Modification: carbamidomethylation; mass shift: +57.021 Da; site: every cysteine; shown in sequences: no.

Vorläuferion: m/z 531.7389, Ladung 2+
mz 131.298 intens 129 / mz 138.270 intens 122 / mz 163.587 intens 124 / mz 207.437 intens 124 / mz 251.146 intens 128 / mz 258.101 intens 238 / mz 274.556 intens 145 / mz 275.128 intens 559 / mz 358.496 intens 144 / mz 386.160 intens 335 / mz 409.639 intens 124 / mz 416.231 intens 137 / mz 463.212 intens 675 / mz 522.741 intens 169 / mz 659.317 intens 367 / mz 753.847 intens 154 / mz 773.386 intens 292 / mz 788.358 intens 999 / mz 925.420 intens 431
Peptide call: HHEENPSGR
How sure: very strong
Other contenders: none in contention
Formula: C42H63N17O16
Organism: Trichoplusia ni
Precursor neutral mass: 1061.463 Da
Residues whose order the peaks leave open: E4-N5, P6-R9
Peaks accounted for: b2 = 275.128, b3-H2O = 386.160, y4 = 416.231, y8++ = 463.212, p-H2O++ = 522.741, y6 = 659.317, y7 = 788.358, y8 = 925.420

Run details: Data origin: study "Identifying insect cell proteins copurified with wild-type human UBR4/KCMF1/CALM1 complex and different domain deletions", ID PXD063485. Organism of origin: Trichoplusia ni. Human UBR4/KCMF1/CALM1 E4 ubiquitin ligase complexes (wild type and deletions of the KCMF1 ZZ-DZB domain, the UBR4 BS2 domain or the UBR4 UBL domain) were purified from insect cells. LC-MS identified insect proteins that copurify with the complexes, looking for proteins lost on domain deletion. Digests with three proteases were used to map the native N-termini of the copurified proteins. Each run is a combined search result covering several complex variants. Conditions of this sample: strain: High Five cells; material: purified recombinant human UBR4/KCMF1/CALM1 complex with copurified insect proteins; extract: HisTrap affinity and size-exclusion purification. Proteolysis was carried out with trypsin. Spectra were acquired by HCD fragmentation; the instrument was Orbitrap Exploris 480.